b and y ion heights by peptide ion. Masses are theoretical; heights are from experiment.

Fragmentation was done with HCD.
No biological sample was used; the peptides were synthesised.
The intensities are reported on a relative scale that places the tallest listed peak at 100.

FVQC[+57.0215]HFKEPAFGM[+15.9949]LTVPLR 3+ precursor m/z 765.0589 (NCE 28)
175.119	16	y1
247.144	22	b2
375.203	18	b3
385.256	80	y3
423.249	6	y7^2
451.760	2	y8^2
474.231	5	b7^2
484.324	32	y4
525.294	11	y9^2
535.233	6	b4
538.753	21	b8^2
585.372	100	y5
587.279	13	b9^2
609.339	70	y11^2
622.798	42	b10^2
672.292	17	b5
673.860	5	y12^2
696.332	48	b11^2
698.456	58	y6
724.843	17	b12^2
737.908	11	y13^2
798.360	27	b13^2
811.442	15	y14^2
819.361	21	b6
845.491	20	y7
854.902	22	b14^2
879.972	25	y15^2
902.513	70	y8
905.426	9	b15^2
947.456	14	b7
954.960	11	b16^2
959.987	24	y16^2
1024.016	19	y17^2
1049.581	37	y9
1076.498	30	b8
1120.618	9	y10
1217.671	19	y11
1244.588	14	b10
1346.714	3	y12
1391.656	6	b11
1448.678	2	b12

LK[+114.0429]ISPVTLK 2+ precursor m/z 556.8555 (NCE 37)
147.113	42	y1
260.197	22	y2
327.203	5	b5^2
356.229	34	b2
361.245	49	y3
427.261	2	b7^2
460.313	5	y4
469.313	15	b3
500.313	12	y8^2
556.345	11	b4
557.366	77	y5
644.398	75	y6
653.398	4	b5
752.466	8	b6
757.482	100	y7
853.514	8	b7
999.620	14	y8

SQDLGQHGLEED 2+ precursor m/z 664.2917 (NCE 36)
134.045	39	y1
216.098	98	b2
263.087	8	y2
331.125	100	b3
392.130	3	y3
444.209	3	b4
501.230	4	b5
533.252	4	b10^2
629.289	2	b6
699.294	61	y6
766.348	6	b7
823.369	21	b8
827.353	2	y7
884.374	34	y8
936.453	15	b9
997.458	19	y9
1065.496	13	b10
1112.485	38	y10

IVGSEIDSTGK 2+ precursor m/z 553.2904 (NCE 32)
204.134	3	y2
213.160	22	b2
270.181	3	b3
305.182	6	y3
392.214	12	y4
496.748	1	y10^2
507.241	11	y5
620.325	10	y6
749.368	6	y7
836.400	7	y8
893.421	100	y9
992.490	17	y10

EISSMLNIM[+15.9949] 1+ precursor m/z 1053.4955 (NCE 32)
166.053	86	y1
243.134	32	b2
279.137	100	y2
330.166	11	b3
393.180	39	y3
417.198	20	b4
506.264	31	y4
548.238	49	b5
661.323	30	b6
775.365	25	b7
888.450	24	b8

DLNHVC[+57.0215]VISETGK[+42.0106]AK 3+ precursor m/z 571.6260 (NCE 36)
147.113	9	y1
218.150	14	y2
229.118	6	b2
273.666	2	y5^2
370.163	11	b6^2
388.255	12	y3
419.697	2	b7^2
445.277	35	y4
480.220	35	b4
546.325	51	y5
579.289	49	b5
675.367	21	y6
739.319	93	b6
762.399	100	y7
838.388	64	b7
875.483	11	y8
951.472	7	b8

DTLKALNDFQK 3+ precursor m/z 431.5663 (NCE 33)
147.113	76	y1
217.082	44	b2
275.171	34	y2
330.166	5	b3
422.240	66	y3
458.261	7	b4
482.267	50	y8^2
529.298	54	b5
537.267	64	y4
538.809	13	y9^2
642.382	14	b6
651.310	51	y5
764.394	30	y6
835.431	100	y7
963.526	13	y8

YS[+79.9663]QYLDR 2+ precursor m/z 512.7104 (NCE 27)
175.119	45	y1
290.146	31	y2
331.069	14	b2
403.230	57	y3
566.293	100	y4
694.352	37	y5
861.350	19	y6

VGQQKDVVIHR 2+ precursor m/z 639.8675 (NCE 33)
157.097	6	b2
175.119	49	y1
285.156	33	b3
312.178	33	y2
413.214	16	b4
425.262	31	y3
433.764	4	y7^2
497.793	6	y8^2
524.330	33	y4
552.812	37	b10^2
561.823	4	y9^2
590.333	73	y10^2
623.399	49	y5
656.336	16	b6
738.426	100	y6
755.405	6	b7
854.473	4	b8
866.521	69	y7
967.557	4	b9
994.579	39	y8
1104.616	16	b10

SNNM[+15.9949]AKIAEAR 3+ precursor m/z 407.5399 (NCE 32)
175.119	20	y1
202.082	22	b2
223.622	2	y4^2
246.156	82	y2
280.164	1	y5^2
344.211	8	y6^2
375.199	35	y3
379.730	7	y7^2
446.236	100	y4
453.247	12	y8^2
463.161	3	b4
510.269	14	y9^2
534.198	2	b5
559.320	84	y5
567.290	6	y10^2
687.415	23	y6
758.452	23	y7

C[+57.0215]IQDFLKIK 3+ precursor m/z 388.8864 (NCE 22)
147.113	27	y1
251.192	5	y4^2
260.197	23	y2
274.122	27	b2
324.726	41	y5^2
382.239	30	y6^2
388.292	48	y3
402.181	11	b3
446.269	100	y7^2
501.376	41	y4
502.811	43	y8^2
509.773	5	b8^2
517.208	43	b4
648.444	11	y5
664.276	9	b5
763.471	16	y6
777.360	5	b6
891.530	5	y7

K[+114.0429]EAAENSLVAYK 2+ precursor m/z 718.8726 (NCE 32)
147.113	27	y1
310.176	45	y2
372.188	30	b2
381.213	64	y3
422.693	5	b7^2
443.225	29	b3
479.235	6	b8^2
480.282	31	y4
514.262	11	b4
528.770	3	b9^2
593.366	7	y5
643.305	8	b5
680.398	12	y6
757.348	5	b6
794.441	20	y7
844.380	14	b7
923.483	28	y8
957.464	17	b8
994.520	44	y9
1056.532	9	b9
1065.557	100	y10
1127.569	9	b10
1194.600	29	y11
1290.632	2	b11

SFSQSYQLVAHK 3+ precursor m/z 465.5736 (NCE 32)
147.113	18	y1
227.642	5	y4^2
235.108	64	b2
284.172	68	y2
322.140	9	b3
348.214	5	y6^2
355.209	86	y3
429.745	5	y7^2
450.198	5	b4
454.277	68	y4
473.261	18	y8^2
537.230	14	b5
567.361	86	y5
580.807	41	y10^2
695.420	45	y6
858.483	50	y7
945.515	100	y8